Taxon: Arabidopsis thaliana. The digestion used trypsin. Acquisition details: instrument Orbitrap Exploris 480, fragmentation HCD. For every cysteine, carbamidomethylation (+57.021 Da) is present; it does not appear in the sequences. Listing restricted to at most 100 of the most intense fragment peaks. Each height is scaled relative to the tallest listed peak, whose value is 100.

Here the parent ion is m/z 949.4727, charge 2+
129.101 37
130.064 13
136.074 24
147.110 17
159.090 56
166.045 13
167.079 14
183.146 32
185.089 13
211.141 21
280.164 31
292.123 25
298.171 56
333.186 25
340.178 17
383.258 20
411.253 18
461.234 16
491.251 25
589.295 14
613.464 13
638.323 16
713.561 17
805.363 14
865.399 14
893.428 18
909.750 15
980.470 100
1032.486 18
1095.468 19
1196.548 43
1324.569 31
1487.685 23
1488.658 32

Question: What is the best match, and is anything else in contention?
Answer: LPSLYQTDPSGTFSAWK
Confidence in the match: very high

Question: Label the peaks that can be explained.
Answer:
980.470 → y9
298.171 → b3
159.090 → imm W
1196.548 → y11
129.101 → y1-H2O
183.146 → a2
280.164 → b3-H2O
292.123 → internal YQ
333.186 → y2
491.251 → y4
136.074 → imm Y
1487.685 → y13
211.141 → b2
383.258 → a4
411.253 → b4
147.110 → y1
638.323 → y5
461.234 → internal PSLY
167.079 → internal PS-H2O
865.399 → y8-H2O
185.089 → internal PS

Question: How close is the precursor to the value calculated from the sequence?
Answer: The theoretical m/z is 949.4702, which gives an error of +2.7 ppm.